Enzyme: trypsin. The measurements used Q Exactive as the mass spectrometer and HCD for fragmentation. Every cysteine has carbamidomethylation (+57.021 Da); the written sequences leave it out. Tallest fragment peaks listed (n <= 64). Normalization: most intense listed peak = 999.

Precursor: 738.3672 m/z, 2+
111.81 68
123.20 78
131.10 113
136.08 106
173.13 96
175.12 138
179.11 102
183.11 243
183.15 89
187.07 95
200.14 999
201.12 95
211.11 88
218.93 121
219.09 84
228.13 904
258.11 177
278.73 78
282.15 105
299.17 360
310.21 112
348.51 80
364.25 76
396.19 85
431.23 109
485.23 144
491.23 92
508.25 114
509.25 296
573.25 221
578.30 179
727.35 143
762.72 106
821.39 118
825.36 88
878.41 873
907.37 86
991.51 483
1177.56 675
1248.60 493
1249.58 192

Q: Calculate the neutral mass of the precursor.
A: Evaluating 2 × (m/z − 1.00728) gives 1474.720 Da.

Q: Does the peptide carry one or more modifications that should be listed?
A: The answer is no.

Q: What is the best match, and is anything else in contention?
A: NLAGEIGNEFQQR
Reliability: 99%

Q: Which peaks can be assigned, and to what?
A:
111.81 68 ?
123.20 78 ?
131.10 113 ?
136.08 106 ?
173.13 96 ?
175.12 138 y1
179.11 102 ?
183.11 243 ?
183.15 89 ?
187.07 95 int GE
200.14 999 a2
201.12 95 ?
211.11 88 b2-NH3
218.93 121 ?
219.09 84 ?
228.13 904 b2
258.11 177 int AGE
278.73 78 ?
282.15 105 b3-NH3
299.17 360 b3
310.21 112 ?
348.51 80 ?
364.25 76 ?
396.19 85 ?
431.23 109 y3
485.23 144 b5
491.23 92 ?
508.25 114 ?
509.25 296 ?
573.25 221 ?
578.30 179 y4
727.35 143 ?
762.72 106 ?
821.39 118 y6
825.36 88 ?
878.41 873 y7
907.37 86 ?
991.51 483 y8
1177.56 675 y10
1248.60 493 y11
1249.58 192 ?

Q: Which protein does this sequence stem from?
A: 26S proteasome non-ATPase regulatory subunit 2 homolog (LOC112272641, A0A2K1IZ44), residues 165 to 177; number of other genes with the same peptide: 1.

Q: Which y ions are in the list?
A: y1, y3, y4, y6, y7, y8, y10 and y11.